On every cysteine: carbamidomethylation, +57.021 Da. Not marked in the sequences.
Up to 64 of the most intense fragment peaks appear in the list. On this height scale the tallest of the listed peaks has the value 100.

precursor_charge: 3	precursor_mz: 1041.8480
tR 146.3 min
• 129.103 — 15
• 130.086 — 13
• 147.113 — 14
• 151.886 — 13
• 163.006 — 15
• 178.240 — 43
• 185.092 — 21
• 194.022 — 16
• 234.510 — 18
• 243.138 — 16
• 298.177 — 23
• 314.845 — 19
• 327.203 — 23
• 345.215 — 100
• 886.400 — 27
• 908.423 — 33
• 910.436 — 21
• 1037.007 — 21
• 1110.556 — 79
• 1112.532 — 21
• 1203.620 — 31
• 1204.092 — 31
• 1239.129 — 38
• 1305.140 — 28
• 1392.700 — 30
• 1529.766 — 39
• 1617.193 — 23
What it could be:
#1 TTIEAMASVFGGTQSLHTNSFDEALGLPTK [90%]
Modifications: none
Precursor mass error: -0.3 ppm
Explained intensity: 62%
Source protein: Probable methylmalonyl-CoA mutase, mitochondrial (mmcm-1, Q23381)
Residues: 362-391
Organism: Caenorhabditis elegans
Fragment matches:
• 129.103 — 15 [y1-H2O]
• 130.086 — 13 [y1-NH3]
• 147.113 — 14 [y1]
• 151.886 — 13 [unknown]
• 163.006 — 15 [unknown]
• 178.240 — 43 [unknown]
• 185.092 — 21 [b2-H2O]
• 194.022 — 16 [unknown]
• 234.510 — 18 [unknown]
• 243.138 — 16 [unknown]
• 298.177 — 23 [b3-H2O]
• 314.845 — 19 [unknown]
• 327.203 — 23 [y3-H2O]
• 345.215 — 100 [y3]
• 886.400 — 27 [unknown]
• 908.423 — 33 [b18-NH3++]
• 910.436 — 21 [unknown]
• 1037.007 — 21 [y20++]
• 1110.556 — 79 [y21++]
• 1112.532 — 21 [unknown]
• 1203.620 — 31 [y23++]
• 1204.092 — 31 [unknown]
• 1239.129 — 38 [y24++]
• 1305.140 — 28 [unknown]
• 1392.700 — 30 [y13]
• 1529.766 — 39 [y14]
• 1617.193 — 23 [unknown]

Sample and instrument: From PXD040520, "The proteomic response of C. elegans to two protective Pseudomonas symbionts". Organism of origin: Caenorhabditis elegans. The enzyme used for digestion was trypsin. These are HCD spectra acquired on Orbitrap Fusion Lumos.